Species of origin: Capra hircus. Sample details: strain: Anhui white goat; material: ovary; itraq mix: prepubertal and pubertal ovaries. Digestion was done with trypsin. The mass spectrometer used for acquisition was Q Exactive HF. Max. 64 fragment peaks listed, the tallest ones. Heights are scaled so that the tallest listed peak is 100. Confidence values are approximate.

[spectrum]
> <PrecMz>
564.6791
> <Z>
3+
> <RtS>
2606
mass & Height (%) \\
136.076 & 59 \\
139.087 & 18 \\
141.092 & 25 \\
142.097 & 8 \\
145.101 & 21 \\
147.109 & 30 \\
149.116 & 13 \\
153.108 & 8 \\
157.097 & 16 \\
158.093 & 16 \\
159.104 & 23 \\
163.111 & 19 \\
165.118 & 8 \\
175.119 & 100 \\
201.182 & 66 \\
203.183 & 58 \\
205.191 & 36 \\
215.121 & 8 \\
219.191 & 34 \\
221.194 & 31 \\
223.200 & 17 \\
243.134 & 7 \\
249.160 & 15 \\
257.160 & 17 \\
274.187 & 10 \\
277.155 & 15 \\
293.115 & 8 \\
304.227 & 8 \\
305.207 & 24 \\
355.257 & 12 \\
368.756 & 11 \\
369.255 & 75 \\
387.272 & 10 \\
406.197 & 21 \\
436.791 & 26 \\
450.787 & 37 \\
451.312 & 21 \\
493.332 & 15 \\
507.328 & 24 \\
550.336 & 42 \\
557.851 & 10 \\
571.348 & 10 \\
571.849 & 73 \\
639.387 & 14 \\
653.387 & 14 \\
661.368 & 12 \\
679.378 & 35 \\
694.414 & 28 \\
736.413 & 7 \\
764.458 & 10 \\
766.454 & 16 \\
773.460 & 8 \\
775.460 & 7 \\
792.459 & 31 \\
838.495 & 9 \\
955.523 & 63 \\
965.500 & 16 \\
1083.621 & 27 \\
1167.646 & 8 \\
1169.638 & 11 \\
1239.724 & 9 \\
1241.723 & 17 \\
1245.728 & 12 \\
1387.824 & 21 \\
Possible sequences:
1. (+304.21)-K(+304.21)YIEYLVR - 0.99
PTMs: an iTRAQ 8-plex tag on the N-terminus and an iTRAQ 8-plex tag on K1
Theoretical neutral mass: 1691.0232 Da
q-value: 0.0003
Precursor neutral mass: 1691.015 Da
Residues whose order the peaks leave open: none
Explained peaks: 136.08: immonium Y; 158.09: y1-NH3; 175.12: y1; 243.13: IE internal; 249.16: YI-CO internal; 257.16: y2-NH3; 274.19: y2; 277.16: YI internal; 293.12: EY internal; 369.26: b1^2; 387.27: y3; 406.20: YIE internal; 450.79: b2^2; 507.33: b3^2; 550.34: y4; 571.85: b4^2; 653.39: b5^2; 661.37: y5-H2O; 679.38: y5; 792.46: y6; 955.52: y7